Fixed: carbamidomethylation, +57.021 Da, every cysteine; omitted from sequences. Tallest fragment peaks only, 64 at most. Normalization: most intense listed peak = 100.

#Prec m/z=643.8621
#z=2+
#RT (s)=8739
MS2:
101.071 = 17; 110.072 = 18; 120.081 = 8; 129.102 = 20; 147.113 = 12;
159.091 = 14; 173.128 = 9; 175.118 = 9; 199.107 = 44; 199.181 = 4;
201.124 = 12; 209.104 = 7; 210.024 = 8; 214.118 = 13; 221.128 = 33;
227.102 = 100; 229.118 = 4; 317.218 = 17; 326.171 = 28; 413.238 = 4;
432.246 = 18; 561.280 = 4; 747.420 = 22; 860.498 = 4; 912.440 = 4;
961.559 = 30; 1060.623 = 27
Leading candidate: PEVTLTTLN(deam)GLK
Certainty: 0.99
Formula: C57H99N13O20
Precursor error: -2.6 ppm
Explained intensity: 71%
Backbone bonds with an ion: 7 of 11
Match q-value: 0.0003
Protein match: 3-methyl-2-oxobutanoate hydroxymethyltransferase (panB, Q88DW9)
Fragment annotation: y1-18 (129.102) | y1 (147.113) | int(VT-28) (173.128) | a2 (199.107) | int(VT) (201.124) | b2 (227.102) | int(EV) (229.118) | y3 (317.218) | b3 (326.171) | y4 (432.246) | y7 (747.420) | y8 (860.498) | y9 (961.559) | y10 (1060.623)

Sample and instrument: Sample: Pseudomonas putida KT2440. The sample: strain: PaW85 (KT2440 isogenic); material: whole cells; genotype: wild type; medium: M9 glucose + casamino acids; time: mid-log phase. Cleaved with trypsin. Instrument used: LTQ Orbitrap XL.